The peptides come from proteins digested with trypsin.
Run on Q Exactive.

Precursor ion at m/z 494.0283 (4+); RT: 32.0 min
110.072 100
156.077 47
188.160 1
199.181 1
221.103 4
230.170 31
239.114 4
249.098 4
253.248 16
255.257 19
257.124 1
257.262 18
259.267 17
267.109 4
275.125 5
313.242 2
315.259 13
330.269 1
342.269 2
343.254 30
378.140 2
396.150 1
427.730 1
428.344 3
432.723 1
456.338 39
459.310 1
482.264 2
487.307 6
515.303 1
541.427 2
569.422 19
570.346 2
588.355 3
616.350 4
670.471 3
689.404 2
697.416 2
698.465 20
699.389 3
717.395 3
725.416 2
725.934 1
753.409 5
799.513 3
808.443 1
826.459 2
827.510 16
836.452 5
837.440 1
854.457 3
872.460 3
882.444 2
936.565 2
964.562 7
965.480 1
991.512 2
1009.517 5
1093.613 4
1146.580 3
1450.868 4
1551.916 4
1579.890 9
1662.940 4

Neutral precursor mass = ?
That works out to 1972.084 Da: (m/z − 1.00728) × 4.

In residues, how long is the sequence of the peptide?
Residues: 12.

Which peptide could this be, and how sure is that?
{"[+229.1629]-ILLEEHEK[+229.1629]ETHH": "confident"}

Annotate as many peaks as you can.
110.072  Imm-H
156.077  y1
221.103  internal TH-H2O
230.170  cleaved tag
239.114  internal TH
249.098  internal EH-H2O
267.109  internal EH
275.125  y2-H2O
315.259  a1
343.254  b1
378.140  internal EEH-H2O
396.150  internal EEH
428.344  a2
456.338  b2
459.310  internal EK[+229.1629]-CO
487.307  internal EK[+229.1629]
541.427  a3
569.422  b3
570.346  internal K[+229.1629]ET-H2O
588.355  internal K[+229.1629]ET
616.350  internal EK[+229.1629]E
670.471  a4
698.465  b4
717.395  internal EK[+229.1629]ET
725.416  internal K[+229.1629]ETH
725.934  b8++
753.409  internal EHEK[+229.1629]
799.513  a5
827.510  b5
936.565  a6
964.562  b6
991.512  y6-H2O
1009.517  y6
1093.613  b7
1146.580  y7
1450.868  b8
1551.916  a9
1579.890  b9
1662.940  b10-H2O

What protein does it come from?
Provicilin (P02855, Pisum sativum), residues 8 to 19; number of other genes with the same peptide: 4.